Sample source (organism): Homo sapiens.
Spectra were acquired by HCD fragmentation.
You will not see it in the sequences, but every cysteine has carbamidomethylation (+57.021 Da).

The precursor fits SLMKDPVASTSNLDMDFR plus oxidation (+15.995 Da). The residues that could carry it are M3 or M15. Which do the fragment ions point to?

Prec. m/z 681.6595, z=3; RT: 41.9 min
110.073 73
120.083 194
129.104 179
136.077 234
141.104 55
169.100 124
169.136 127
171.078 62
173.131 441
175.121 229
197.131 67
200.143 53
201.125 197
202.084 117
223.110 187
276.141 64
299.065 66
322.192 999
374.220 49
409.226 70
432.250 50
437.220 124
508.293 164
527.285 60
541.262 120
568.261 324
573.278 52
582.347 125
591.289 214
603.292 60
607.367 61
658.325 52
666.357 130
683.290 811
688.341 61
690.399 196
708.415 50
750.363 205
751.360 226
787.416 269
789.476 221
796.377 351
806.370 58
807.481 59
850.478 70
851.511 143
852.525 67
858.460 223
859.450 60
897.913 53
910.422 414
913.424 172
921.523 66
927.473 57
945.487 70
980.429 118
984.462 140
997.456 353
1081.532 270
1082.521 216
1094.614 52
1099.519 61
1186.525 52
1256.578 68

Putting the modification on M3 matches y5+ at 683.290, y7+ at 910.422 and y8+ at 997.456; putting it on M15 does not. site: M3 | peptide: SLM[Oxidation]KDPVASTSNLDMDFR.

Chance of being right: 0.99
Matched peaks: 322.192 -> y2+; 683.290 -> y5+; 173.131 -> a2+; 910.422 -> y7+; 997.456 -> y8+; 796.377 -> y6+; 568.261 -> y4+; 787.416 -> b7+; 175.121 -> y1+; 858.460 -> b8+; 591.289 -> b5+; 201.125 -> b2+; 120.083 -> imm. F; 913.424 -> y16-NH3++; 169.136 -> internal-PV-CO; 437.220 -> y3+; 980.429 -> y8-NH3+; 202.084 -> internal-SN; 945.487 -> b9+; 1256.578 -> y11+; 197.131 -> internal-PV; 276.141 -> internal-M[Oxidation]K; 688.341 -> b6+; 927.473 -> b9-H2O+; 573.278 -> b5-H2O+